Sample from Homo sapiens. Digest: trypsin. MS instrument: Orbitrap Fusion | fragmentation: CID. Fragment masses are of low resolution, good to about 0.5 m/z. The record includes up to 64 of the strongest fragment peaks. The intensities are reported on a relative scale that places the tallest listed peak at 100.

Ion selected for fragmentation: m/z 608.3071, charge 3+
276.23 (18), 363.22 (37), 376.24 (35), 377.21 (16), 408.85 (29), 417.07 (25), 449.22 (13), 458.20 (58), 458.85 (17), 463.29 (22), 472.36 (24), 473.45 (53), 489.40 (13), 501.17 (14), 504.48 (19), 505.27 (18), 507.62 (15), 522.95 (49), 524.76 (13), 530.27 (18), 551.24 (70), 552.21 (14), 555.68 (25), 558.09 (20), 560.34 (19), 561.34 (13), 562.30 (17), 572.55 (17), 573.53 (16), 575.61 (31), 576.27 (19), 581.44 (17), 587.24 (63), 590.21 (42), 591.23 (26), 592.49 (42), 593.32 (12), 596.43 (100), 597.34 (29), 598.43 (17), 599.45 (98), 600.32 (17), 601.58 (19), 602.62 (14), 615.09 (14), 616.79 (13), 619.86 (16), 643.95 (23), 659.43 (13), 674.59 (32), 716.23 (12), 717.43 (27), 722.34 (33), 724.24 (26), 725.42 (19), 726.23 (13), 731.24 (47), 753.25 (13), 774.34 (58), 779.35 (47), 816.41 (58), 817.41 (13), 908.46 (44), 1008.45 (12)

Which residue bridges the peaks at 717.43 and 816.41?
gap=98.98; residue=valine (V); residue mass=99.07

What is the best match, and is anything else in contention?
1. (tmt)-TEQEVVEGMDISTR | confident, 99%

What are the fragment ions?
b(8)(2+) = 551.24, b(5) = 816.41, b(12)(2+) = 774.34, b(7)(2+) = 522.95, y(7) = 779.35, b(11)(2+) = 731.24, y(8) = 908.46, y(3) = 363.22, y(6) = 722.34, b(10)(2+) = 674.59, b(4) = 717.43, y(9)(2+) = 504.48, a(3) = 560.34, y(2) = 276.23, b(5) M+1 = 817.41, b(9)(2+) = 616.79

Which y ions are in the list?
y2, y3, y6, y7, y8 and y9.

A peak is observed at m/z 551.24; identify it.
The signal at m/z 551.24 corresponds to b(8)(2+), namely the first 8 residues (TEQEVVEG), charge 2+.

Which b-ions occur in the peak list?
b4, b5, b7, b8, b9, b10, b11 and b12.